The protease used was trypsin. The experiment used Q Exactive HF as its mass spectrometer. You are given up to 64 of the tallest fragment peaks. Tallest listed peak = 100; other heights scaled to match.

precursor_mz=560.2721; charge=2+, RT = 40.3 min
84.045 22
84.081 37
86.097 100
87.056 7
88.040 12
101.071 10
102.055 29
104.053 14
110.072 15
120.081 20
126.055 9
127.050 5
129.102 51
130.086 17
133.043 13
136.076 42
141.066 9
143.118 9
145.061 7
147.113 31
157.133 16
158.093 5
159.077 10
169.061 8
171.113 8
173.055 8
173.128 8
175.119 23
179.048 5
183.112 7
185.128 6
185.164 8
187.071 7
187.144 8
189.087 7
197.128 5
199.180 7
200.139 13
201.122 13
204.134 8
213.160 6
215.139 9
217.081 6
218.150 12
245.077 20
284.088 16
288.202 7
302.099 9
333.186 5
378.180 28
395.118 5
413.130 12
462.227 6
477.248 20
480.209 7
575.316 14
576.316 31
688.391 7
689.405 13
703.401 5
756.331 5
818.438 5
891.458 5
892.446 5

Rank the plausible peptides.
#1 EGDEIVVC(cam)AK (0.99)

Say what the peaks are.
84.045 = E-H2O immonium; 84.081 = K-NH3 immonium; 86.097 = L/I immonium; 88.040 = D immonium; 102.055 = a1; 129.102 = y1-H2O; 130.086 = y1-NH3; 133.043 = C(cam) immonium; 145.061 = int GD-CO; 147.113 = y1; 159.077 = a2; 169.061 = b2-H2O; 173.055 = int GD; 185.164 = int IV-CO; 187.071 = b2; 200.139 = y2-H2O; 201.122 = y2-NH3; 213.160 = int IV; 217.081 = int DE-CO; 218.150 = y2; 245.077 = int DE; 284.088 = b3-H2O; 302.099 = b3; 378.180 = y3; 413.130 = b4-H2O; 477.248 = y4; 576.316 = y5; 689.405 = y6; 818.438 = y7

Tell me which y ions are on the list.
y1, y2, y3, y4, y5, y6 and y7.

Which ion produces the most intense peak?
The signal at m/z 86.097 is annotated L/I immonium: the immonium ion of leucine or isoleucine.

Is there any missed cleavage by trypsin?
None were missed.